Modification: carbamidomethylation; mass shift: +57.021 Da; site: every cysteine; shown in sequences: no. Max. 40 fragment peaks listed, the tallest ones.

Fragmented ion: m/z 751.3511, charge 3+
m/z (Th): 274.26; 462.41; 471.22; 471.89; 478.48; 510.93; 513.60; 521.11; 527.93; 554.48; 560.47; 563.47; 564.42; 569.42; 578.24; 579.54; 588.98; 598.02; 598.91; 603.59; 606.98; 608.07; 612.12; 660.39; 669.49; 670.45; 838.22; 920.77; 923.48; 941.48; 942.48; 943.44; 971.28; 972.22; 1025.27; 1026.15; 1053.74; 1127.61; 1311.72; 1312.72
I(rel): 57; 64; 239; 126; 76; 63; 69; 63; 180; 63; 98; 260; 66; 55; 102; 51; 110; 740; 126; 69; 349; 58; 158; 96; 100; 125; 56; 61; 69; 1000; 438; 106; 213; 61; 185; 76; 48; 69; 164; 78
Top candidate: SSHTQEREVASVPEHGTSEGK, 90%
Modified residues: none
Error: -6.7 ppm
Bonds covered: 12 of 20
Source protein: A rare lipoprotein A (rlpA, Q6MI39)
Residues: 52-72
Organism: Bdellovibrio bacteriovorus
Fragment ions: y9(2+) 471.22, b8(2+) 478.48, b9(2+) 527.93, b10-H2O(2+) 554.48, y6-H2O 560.47, b10(2+) 563.47, y6 578.24, b11-H2O(2+) 598.02, b11(2+) 606.98, b17(3+) 612.12, b6 670.45, b15(2+) 838.22, y17(2+) 920.77, y9-H2O 923.48, y9 941.48, y9 iso1 942.48, y18(2+) 971.28, b19(2+) 1025.27, b20(2+) 1053.74, y11 1127.61, b12 1311.72, b12 iso1 1312.72

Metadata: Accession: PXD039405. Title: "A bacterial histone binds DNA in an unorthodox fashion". Experimental condition: organism: Bdellovibrio bacteriovorus; material: cells; extract: sucrose gradient top fraction (soluble cytosolic proteins); method: LTQ Orbitrap Velos, CID, 120 min stepped gradient. The digest was prepared with trypsin. Fragmentation mode: CID. Fragment m/z values are accurate only to about 0.5.